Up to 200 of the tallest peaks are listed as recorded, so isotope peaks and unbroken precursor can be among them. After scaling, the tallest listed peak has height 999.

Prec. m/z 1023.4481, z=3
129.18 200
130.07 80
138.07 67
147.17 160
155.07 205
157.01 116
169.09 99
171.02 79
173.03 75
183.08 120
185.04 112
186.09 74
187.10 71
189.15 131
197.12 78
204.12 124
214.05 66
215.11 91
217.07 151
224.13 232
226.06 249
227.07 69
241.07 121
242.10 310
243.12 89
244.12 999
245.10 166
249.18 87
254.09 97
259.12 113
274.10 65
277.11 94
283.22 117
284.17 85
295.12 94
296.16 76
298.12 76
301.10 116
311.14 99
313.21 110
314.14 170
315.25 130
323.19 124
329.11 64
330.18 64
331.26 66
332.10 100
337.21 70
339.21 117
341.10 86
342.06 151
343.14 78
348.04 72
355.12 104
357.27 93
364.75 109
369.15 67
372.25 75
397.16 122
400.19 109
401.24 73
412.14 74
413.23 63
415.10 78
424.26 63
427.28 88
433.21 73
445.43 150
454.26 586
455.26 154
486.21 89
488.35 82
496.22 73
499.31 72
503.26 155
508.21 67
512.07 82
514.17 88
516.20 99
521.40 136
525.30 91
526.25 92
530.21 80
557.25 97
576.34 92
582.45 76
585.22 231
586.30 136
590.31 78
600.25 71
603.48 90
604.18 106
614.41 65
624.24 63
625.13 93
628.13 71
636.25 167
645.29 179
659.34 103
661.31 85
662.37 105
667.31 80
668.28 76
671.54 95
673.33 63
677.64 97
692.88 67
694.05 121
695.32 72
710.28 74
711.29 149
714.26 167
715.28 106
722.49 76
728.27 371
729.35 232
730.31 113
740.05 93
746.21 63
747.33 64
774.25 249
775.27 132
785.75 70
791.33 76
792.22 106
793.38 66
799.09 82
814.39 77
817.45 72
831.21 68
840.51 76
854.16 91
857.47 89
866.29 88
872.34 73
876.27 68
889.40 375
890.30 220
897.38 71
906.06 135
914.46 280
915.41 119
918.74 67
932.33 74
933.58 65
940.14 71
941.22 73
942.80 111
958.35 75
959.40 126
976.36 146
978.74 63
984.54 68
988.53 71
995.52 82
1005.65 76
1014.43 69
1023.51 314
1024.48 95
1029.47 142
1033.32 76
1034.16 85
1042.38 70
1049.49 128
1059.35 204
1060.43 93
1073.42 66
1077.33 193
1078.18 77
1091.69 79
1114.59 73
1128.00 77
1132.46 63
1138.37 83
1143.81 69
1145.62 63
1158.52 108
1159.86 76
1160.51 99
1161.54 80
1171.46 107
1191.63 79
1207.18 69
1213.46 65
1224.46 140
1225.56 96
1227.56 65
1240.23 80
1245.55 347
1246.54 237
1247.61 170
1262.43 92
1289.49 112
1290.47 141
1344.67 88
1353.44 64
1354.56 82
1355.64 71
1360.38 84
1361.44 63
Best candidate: TREEEEDSTM(ox)EAGDQVSEDTVEMPLPK
Confidence: 99%
Alternative assignments: -
Mods: oxidation on M10
Protein: Nucleoprotein TPR (Tpr, F6ZDS4)
Location: 1901-1927
Residues whose order the peaks leave open: T1-E4, A12-Q15, T20-V21
Marked peaks: 147.17 -> y1, 241.07 -> b2-NH3, 244.12 -> y2, 323.19 -> b5²⁺, 339.21 -> y3-H2O, 357.27 -> y3, 369.15 -> b3-H2O, 454.26 -> y4, 455.26 -> y4 isotope, 516.20 -> b4, 585.22 -> y5, 645.29 -> b5, 714.26 -> y6, 728.27 -> y13-NH3²⁺ or y13-H2O²⁺, 774.25 -> b6, 775.27 -> b6 isotope, 889.40 -> b7, 890.30 -> b7 isotope, 897.38 -> y8-NH3, 914.46 -> y8, 915.41 -> y8 isotope, 958.35 -> b8-H2O, 976.36 -> b8, 1029.47 -> y9, 1059.35 -> b9-H2O, 1060.43 -> b9-H2O isotope, 1077.33 -> b9, 1078.18 -> b9 isotope, 1158.52 -> y10, 1224.46 -> b10, 1225.56 -> b10 isotope, 1227.56 -> y11-H2O, 1245.55 -> y11, 1246.54 -> y11 isotope, 1344.67 -> y12, 1353.44 -> b11

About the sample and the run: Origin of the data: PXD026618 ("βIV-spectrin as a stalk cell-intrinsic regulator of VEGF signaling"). Biological source: Mus musculus. Recorded for this sample: material: endothelial cells. MS instrument: Orbitrap Fusion Lumos. MS2 resolution: low (0.5 m/z tolerance).